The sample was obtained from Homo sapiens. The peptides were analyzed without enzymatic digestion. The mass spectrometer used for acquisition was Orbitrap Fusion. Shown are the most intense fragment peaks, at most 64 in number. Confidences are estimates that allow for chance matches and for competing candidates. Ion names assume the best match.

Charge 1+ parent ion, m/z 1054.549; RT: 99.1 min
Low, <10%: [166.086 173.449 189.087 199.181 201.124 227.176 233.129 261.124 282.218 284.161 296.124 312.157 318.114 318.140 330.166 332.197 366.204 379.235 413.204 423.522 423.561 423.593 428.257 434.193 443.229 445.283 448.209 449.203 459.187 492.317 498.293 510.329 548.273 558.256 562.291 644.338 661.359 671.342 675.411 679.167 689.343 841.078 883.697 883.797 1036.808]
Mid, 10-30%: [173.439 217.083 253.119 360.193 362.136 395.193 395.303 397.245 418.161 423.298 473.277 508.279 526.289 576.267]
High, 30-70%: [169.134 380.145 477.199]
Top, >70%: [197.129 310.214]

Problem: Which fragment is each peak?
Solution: 166.09 (y1+) | 253.12 (y2+) | 366.20 (y3+) | 675.41 (y6+) | 217.08 (b2+) | 380.15 (b3+) | 477.20 (b4+) | 576.27 (b5+) | 689.34 (b6+) | 459.19 (b4-H2O+) | 558.26 (b5-H2O+) | 671.34 (b6-H2O+) | 189.09 (a2+) | 449.20 (a4+) | 548.27 (a5+) | 661.36 (a6+) | 310.21 (int PVI) | 360.19 (int YPV) | 423.30 (int PVIL) | 473.28 (int YPVI) | 510.33 (int PVILS)

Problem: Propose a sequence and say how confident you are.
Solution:
1. SEYPVILSF	confident

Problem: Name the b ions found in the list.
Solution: b2, b3, b4, b5 and b6.